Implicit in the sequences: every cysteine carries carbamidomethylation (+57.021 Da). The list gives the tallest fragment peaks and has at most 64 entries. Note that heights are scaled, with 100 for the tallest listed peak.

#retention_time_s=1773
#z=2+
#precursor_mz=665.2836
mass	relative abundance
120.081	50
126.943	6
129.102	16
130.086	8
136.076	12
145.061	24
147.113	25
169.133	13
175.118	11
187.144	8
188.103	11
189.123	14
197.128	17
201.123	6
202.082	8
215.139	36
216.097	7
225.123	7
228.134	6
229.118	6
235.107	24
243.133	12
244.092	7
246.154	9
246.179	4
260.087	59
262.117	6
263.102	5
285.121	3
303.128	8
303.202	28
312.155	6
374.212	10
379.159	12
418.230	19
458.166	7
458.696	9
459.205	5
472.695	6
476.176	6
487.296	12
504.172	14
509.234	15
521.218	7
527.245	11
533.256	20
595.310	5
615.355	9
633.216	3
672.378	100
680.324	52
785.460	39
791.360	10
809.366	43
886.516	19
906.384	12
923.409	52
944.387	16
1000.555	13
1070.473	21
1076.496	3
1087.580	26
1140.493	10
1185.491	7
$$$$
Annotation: 260.087 b3 | 923.409 y8 | 680.324 y6 | 120.081 F immonium | 809.366 y7 | 303.202 y3 | 147.113 y1 | 145.061 b2 | 235.107 int. DF-CO | 1070.473 y9 | 533.256 y5 | 418.230 y4 | 129.102 y1-H2O | 504.172 b5-NH3 | 906.384 y8-NH3 | 791.360 y7-H2O | 130.086 y1-NH3 | 216.097 int. NE-CO | 244.092 int. NE | 262.117 int. FN | 263.102 int. DF | 246.179 y2 | 633.216 b6-NH3
Interpretation: SGDFNEFDDGVK (99%)
Mods: none
Theoretical neutral mass: 1328.5521 Da
Matched intensity: 48%
Cleavages seen: 10 of 11
Source protein: Talin-1 (TLN1, A0A2B4RDD9)
Protein positions: 1438-1449
Species: Stylophora pistillata
Observed mass: 1328.553 Da
Stretches of unproven order: S1-G2

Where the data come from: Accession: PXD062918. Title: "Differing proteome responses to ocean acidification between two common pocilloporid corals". The sample was prepared from Stylophora pistillata. Recorded for this sample: material: whole body tissue; treatment: seawater pCO2 ~940 ppm; time: 62 days; medium: seawater at 28 C; method: Q Exactive HF, label-free. Proteins were subjected to digestion with trypsin. Fragmentation: HCD.